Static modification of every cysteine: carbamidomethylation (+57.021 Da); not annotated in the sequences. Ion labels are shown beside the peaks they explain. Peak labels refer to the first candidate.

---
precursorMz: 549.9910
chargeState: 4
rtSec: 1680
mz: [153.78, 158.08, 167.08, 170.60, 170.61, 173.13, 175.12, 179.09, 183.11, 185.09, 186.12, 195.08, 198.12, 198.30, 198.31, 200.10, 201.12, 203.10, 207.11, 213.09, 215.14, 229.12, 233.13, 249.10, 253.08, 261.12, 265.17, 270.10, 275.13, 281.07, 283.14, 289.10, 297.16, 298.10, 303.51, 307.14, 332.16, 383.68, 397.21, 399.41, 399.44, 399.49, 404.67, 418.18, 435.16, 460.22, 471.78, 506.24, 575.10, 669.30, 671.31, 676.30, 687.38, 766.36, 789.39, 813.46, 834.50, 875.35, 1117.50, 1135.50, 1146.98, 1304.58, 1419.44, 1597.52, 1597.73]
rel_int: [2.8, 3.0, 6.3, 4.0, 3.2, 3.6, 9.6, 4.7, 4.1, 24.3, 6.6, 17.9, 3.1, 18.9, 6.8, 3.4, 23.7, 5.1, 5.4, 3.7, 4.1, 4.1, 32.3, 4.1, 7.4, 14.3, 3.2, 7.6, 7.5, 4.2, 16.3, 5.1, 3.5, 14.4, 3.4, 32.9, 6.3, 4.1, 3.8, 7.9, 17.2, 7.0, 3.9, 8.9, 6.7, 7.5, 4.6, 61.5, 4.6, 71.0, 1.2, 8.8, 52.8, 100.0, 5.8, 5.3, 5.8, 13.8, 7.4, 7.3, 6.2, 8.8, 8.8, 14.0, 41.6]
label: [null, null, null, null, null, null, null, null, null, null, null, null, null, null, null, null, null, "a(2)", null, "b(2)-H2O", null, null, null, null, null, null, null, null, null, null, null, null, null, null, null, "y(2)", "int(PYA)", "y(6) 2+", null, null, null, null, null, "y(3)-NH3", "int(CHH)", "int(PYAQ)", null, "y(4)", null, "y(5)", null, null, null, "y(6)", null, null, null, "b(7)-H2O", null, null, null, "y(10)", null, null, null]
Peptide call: ETDLCHHIQCHPYAQCK
Probability correct: 90%
Modifications: only the fixed ones
Error: +2.3 ppm
Backbone bonds with an ion: 5 of 16

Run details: The sample under study is from Schistosoma mansoni. Recorded for this sample: material: esophageal fragment; time: adult, 45 days after mouse infection. Enzymatic digestion was performed using trypsin.